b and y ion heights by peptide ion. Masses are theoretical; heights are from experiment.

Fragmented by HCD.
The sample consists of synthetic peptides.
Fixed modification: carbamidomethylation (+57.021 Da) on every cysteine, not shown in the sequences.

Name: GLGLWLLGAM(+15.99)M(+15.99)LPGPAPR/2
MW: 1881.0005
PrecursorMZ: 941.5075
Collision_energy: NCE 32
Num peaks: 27
171.113 6 b2
175.119 4 y1
228.134 31 b3
272.172 37 y2
341.218 25 b4
343.209 1 y3
440.262 9 y4
497.283 8 y5
527.298 43 b5
565.278 1 y11++
594.336 100 y6
621.820 9 y12++
640.382 43 b6
678.362 3 y13++
707.420 14 y7
753.466 18 b7
771.402 5 y14++
810.487 3 b8
854.455 11 y8
856.455 1 y16++
881.524 2 b9
1028.560 1 b10
1072.528 14 y10
1129.549 82 y11
1242.633 39 y12
1355.717 16 y13
1541.797 3 y14

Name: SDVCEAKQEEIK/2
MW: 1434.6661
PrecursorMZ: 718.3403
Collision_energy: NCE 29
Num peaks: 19
147.113 33 y1
203.066 8 b2
260.197 39 y2
302.135 16 b3
462.165 8 b4
518.282 10 y4
567.777 45 y9++
588.745 9 b10++
617.311 100 y10++
646.341 17 y5
662.245 10 b6
674.824 19 y11++
774.436 19 y6
845.473 26 y7
974.515 26 y8
1047.441 7 b9
1134.546 30 y9
1176.484 41 b10
1289.568 15 b11

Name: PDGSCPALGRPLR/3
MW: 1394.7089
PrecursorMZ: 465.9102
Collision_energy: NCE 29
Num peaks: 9
175.119 6 y1
213.087 8 b2
270.108 2 b3
440.280 10 y8++
517.171 1 b5
520.295 5 y9++
563.811 5 y10++
592.322 51 y11++
649.835 100 y12++

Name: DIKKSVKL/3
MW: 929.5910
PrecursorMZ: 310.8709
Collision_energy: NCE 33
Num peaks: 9
132.102 52 y1
223.652 4 y4++
260.197 100 y2
351.747 36 y6++
359.265 15 y3
446.297 32 y4
485.308 5 b4
574.392 43 y5
702.487 13 y6

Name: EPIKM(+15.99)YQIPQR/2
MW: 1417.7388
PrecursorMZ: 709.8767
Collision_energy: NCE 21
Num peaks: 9
400.230 96 y3
540.287 15 y8++
596.829 28 y9++
641.373 11 y5
645.355 100 y10++
804.436 25 y6
951.472 32 y7
1019.523 32 b8
1079.567 16 y8

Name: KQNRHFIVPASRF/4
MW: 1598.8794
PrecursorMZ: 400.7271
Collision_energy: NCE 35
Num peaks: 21
166.086 1 y1
222.126 1 b5+++
257.161 1 b2
271.149 2 b6+++
289.158 35 y5++
308.844 1 b7+++
322.187 2 y2
332.686 27 b5++
338.692 1 y6++
371.204 1 b3
406.220 100 b6++
409.219 28 y3
462.762 65 b7++
480.257 42 y4
512.296 14 b8++
527.305 2 b4
577.309 86 y5
664.364 4 b5
676.378 2 y6
811.432 4 b6
924.516 1 b7

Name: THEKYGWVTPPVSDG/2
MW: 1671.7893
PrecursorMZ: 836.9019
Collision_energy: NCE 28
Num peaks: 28
191.066 1 y2
239.114 14 b2
278.098 3 y3
368.156 9 b3
474.219 12 y5
496.251 12 b4
501.246 1 b8++
551.769 1 b9++
571.272 100 y6
600.296 5 b10++
648.822 5 b11++
653.327 5 y12++
659.315 4 b5
672.320 10 y7
698.356 5 b12++
716.336 3 b6
741.872 2 b13++
786.378 1 y14++
799.386 1 b14++
902.416 5 b7
957.468 1 y9
1001.484 12 b8
1014.489 1 y10
1102.532 26 b9
1199.584 1 b10
1305.647 3 y12
1395.706 1 b12
1434.690 2 y13